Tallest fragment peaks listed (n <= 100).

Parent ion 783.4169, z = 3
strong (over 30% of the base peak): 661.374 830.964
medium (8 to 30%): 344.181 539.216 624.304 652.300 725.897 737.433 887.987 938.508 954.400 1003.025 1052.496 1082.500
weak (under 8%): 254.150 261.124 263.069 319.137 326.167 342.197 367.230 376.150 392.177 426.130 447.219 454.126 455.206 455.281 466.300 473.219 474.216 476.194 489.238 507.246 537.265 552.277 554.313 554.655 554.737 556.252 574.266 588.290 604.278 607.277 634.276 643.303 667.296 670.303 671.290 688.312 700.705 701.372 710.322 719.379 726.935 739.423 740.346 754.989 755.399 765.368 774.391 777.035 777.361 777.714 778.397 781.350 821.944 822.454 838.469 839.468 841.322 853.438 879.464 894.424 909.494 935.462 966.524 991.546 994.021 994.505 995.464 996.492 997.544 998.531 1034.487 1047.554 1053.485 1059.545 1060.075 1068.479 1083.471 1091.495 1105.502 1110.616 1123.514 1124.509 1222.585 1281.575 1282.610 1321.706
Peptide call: TELETNPIEPPVVMGAPLRER
Certainty: 0.90
Modifications: none | Chemical formula: C102H170N28O33S | Calculated mass: 2347.2206 Da | Mass error: +3.5 ppm | Cleavages seen: 6 of 20 | Observed mass: 2347.229 Da | Residues the ladder does not order: T1-L3, P7-I8, P10-R21
Peak annotations: b3-18 at 326.167; b3 at 344.181; b4-18 at 455.206; b4 at 473.219; b5-18 at 556.252; b5 at 574.266; y12^2 at 661.374; b6-18 at 670.303; b6-17 at 671.290; b6 at 688.312; y13^2 at 725.897; y15-18^2 at 821.944; y15-17^2 at 822.454; y15^2 at 830.964; y16-17^2 at 879.464; y16^2 at 887.987; y17^2 at 938.508; y18-18^2 at 994.021; y18-17^2 at 994.505; y18^2 at 1003.025; y10-17 at 1110.616

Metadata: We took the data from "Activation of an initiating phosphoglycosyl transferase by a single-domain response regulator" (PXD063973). The sample analysed here came from Myxococcus xanthus DK 1622. Sample details: strain: DK1622 background; material: cells. Cleaved with trypsin. Mass spectrometer Orbitrap Exploris 480, fragmentation HCD.